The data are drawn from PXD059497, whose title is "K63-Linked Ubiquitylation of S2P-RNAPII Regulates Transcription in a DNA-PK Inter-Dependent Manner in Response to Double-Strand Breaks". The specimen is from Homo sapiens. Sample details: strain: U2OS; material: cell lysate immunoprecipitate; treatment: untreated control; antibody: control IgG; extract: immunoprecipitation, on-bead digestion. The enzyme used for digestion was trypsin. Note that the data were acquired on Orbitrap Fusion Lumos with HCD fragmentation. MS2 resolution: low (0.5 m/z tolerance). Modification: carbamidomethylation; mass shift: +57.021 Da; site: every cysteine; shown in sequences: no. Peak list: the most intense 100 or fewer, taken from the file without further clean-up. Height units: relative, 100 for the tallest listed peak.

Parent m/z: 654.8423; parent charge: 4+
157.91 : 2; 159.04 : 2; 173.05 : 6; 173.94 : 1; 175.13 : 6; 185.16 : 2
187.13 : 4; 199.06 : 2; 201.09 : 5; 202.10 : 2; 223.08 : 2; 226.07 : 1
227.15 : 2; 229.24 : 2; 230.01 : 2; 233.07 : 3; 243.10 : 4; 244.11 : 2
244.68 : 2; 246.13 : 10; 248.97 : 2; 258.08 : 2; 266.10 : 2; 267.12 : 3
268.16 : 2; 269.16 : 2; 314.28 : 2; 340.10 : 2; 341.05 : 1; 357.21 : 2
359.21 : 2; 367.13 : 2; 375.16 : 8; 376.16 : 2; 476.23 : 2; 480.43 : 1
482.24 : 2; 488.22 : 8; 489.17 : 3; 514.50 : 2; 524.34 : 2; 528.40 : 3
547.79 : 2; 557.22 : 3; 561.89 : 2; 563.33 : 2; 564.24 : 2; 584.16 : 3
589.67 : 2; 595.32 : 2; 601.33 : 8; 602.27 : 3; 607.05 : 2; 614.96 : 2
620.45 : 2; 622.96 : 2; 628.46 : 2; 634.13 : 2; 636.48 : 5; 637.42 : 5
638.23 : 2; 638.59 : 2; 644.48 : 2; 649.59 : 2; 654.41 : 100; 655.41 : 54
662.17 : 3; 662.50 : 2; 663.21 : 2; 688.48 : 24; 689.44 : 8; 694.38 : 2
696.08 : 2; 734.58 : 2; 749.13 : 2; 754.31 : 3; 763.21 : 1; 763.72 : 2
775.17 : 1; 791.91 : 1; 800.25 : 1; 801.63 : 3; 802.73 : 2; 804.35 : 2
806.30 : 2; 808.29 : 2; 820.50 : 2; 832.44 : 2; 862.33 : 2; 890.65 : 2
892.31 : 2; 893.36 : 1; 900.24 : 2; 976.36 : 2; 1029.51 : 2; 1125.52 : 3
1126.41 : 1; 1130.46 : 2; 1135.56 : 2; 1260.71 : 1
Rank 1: VTKEMNEFIHKEQNSLSLLEAR
Conf.: confident
Mods: none; Chemical formula: C113H186N32O37S; Monoisotopic mass: 2615.3377 Da; Precursor error: +0.9 ppm; Bond coverage: 10 of 21; From protein: Arginine/serine-rich protein PNISR (PNISR, Q8TF01); Residues: 451-472; Species: Homo sapiens; Precursor neutral mass: 2615.340 Da
Peak labels: a2 173.05, y1 175.13, b2 201.09, y4^2+ 244.68, y2 246.13, y3-H2O 357.21, y3 375.16, y3 isotope 376.16, y4 488.22, y4 isotope 489.17, y5 601.33, y5 isotope 602.27, y6 688.48, y6 isotope 689.44, y12^2+ 694.38, a7 804.35, b13^2+ 808.29, b7 832.44